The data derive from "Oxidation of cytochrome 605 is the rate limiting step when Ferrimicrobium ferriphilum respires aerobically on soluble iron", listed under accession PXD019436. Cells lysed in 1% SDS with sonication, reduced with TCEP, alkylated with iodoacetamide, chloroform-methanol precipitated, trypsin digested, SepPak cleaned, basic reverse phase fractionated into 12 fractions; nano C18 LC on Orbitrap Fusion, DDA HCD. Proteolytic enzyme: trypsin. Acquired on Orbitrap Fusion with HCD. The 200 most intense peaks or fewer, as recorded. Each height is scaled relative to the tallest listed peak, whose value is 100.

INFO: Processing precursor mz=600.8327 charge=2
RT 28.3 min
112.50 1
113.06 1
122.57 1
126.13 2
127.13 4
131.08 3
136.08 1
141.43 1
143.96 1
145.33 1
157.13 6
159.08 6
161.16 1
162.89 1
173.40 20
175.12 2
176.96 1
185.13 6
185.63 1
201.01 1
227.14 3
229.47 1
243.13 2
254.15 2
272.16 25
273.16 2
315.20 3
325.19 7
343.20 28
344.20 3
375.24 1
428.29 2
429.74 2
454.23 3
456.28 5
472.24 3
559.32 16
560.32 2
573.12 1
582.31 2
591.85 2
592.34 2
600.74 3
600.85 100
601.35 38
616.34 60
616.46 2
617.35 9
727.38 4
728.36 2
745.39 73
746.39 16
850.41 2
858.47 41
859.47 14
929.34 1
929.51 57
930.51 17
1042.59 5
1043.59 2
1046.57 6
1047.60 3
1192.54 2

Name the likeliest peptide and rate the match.
SAIAIEGPSSLR 0.99

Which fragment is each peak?
y1 175.12
y3 375.24
y5 559.32
y6 616.34
y7 745.39
y8 858.47
y8(2+) 429.74
y9 929.51
y10 1042.59
b2 159.08
b3 272.16
b4 343.20
b5 456.28
y7-H2O 727.38
y7-NH3 728.36
b3-H2O 254.15
b4-H2O 325.19
a2 131.08
a4 315.20
a5 428.29
int(AI-CO) 157.13
int(AI) 185.13
int(IE) 243.13
b3 iso1 273.16
b4 iso1 344.20
y5 iso1 560.32
y6 iso1 617.35
y7 iso1 746.39
y8 iso1 859.47
y9 iso1 930.51
y10 iso1 1043.59

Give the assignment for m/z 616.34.
m/z 616.34 is labelled y6, which refers to the last 6 residues (GPSSLR), charge 1+.

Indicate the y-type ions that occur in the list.
y1, y3, y5, y6, y7, y8, y9 and y10.